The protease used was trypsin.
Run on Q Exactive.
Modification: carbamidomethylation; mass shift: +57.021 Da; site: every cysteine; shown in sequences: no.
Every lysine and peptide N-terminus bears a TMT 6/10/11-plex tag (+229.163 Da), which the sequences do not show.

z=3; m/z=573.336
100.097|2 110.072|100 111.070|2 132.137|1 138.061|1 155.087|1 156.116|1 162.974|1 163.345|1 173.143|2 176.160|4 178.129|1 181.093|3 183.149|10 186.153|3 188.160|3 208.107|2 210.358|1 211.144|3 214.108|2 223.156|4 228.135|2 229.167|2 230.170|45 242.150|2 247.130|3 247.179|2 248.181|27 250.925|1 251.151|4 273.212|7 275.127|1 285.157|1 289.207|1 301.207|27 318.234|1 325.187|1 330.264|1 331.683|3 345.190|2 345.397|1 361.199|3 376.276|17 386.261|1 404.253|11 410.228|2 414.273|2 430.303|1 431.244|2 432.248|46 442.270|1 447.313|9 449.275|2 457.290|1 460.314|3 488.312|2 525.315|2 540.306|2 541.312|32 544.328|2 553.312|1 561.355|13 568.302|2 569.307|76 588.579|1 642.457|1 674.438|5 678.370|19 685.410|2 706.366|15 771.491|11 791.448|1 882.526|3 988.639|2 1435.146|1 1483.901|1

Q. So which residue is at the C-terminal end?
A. It is lysine (K).

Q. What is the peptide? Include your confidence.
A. {"AMHHLQPLNAK": 0.99}

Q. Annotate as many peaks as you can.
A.
m/z 376.276: y1
m/z 447.313: y2
m/z 561.355: y3
m/z 674.438: y4
m/z 771.491: y5
m/z 301.207: b1
m/z 432.248: b2
m/z 569.307: b3
m/z 285.157: b3++
m/z 706.366: b4
m/z 410.228: b5++
m/z 544.328: y3-NH3
m/z 882.526: y6-NH3
m/z 273.212: a1
m/z 404.253: a2
m/z 541.312: a3
m/z 678.370: a4
m/z 183.149: internal PL-CO
m/z 211.144: internal PL
m/z 223.156: internal HL-CO
m/z 228.135: internal LN
m/z 242.150: internal LQ
m/z 247.130: internal HH-CO
m/z 251.151: internal HL
m/z 275.127: internal HH
m/z 325.187: internal PLN
m/z 110.072: Imm-H
m/z 230.170: cleaved tag

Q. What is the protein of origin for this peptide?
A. Ankyrin repeat- and BTB/POZ domain-containing protein 3 (ABTB3, A6QL63), residues 435 to 445.

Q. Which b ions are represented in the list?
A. b1, b2, b3, b4 and b5.

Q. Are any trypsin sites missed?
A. It has none.